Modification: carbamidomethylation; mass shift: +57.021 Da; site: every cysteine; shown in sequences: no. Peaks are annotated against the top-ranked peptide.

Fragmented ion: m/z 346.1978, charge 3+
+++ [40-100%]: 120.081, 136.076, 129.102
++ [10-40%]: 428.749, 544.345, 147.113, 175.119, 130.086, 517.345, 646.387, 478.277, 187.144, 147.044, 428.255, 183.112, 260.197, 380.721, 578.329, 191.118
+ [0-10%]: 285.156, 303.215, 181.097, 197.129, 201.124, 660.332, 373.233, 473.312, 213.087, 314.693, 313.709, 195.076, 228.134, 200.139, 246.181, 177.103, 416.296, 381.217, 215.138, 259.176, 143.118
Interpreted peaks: 175.119 = y1+ +R | 303.215 = y2+ +K | 416.296 = y3+ +L | 517.345 = y4+ +T | 259.176 = y4++ | 646.387 = y5+ +E | 373.233 = y6++ +V | 200.139 = y3-NH3++ | 314.693 = y5-H2O++ | 428.255 = y7-H2O++ | 428.749 = y7-NH3++ | 136.076 = imm Y
Best candidate: YQVETLKR, 0.99
Elemental formula: C46H77N13O14
Monoisotopic mass: 1035.5713 Da
Mass error: +0.3 ppm
Explained intensity: 34%
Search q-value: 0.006
Protein's organism: Stylophora pistillata
Measured neutral mass: 1035.572 Da

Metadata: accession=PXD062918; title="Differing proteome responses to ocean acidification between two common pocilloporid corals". This one is from Stylophora pistillata. Conditions of this sample: material: whole body tissue; treatment: seawater pCO2 ~480 ppm (control); time: 62 days; medium: seawater at 28 C; method: Q Exactive HF, label-free. The proteins were cleaved with trypsin. The fragmentation method was HCD.